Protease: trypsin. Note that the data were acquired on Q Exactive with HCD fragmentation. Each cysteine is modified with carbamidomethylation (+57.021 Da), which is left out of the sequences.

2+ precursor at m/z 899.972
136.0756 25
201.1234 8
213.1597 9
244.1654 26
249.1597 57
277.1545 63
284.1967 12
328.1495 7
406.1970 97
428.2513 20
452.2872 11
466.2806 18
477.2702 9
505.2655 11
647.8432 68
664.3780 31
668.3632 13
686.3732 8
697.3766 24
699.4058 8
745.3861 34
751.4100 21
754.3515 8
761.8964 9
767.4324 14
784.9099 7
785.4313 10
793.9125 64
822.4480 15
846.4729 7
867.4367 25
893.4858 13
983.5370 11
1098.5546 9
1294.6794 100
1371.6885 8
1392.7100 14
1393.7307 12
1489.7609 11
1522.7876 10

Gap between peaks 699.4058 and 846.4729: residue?
The spacing comes out at 147.0671. That corresponds to phenylalanine (F), residue mass 147.0684.

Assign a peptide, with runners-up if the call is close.
YIEVPVDHFSALPSPK
Certainty: near certain, 99%

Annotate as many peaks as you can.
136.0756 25 imm(Y)
201.1234 8 none
213.1597 9 none
244.1654 26 y2
249.1597 57 a2
277.1545 63 b2
284.1967 12 none
328.1495 7 none
406.1970 97 b3
428.2513 20 y4
452.2872 11 none
466.2806 18 none
477.2702 9 a4
505.2655 11 b4
647.8432 68 y12++
664.3780 31 none
668.3632 13 none
686.3732 8 none
697.3766 24 y13++
699.4058 8 y7
745.3861 34 none
751.4100 21 none
754.3515 8 none
761.8964 9 y14++
767.4324 14 none
784.9099 7 none
785.4313 10 none
793.9125 64 none
822.4480 15 none
846.4729 7 y8
867.4367 25 none
893.4858 13 none
983.5370 11 y9
1098.5546 9 y10
1294.6794 100 y12
1371.6885 8 b12
1392.7100 14 none
1393.7307 12 none
1489.7609 11 none
1522.7876 10 y14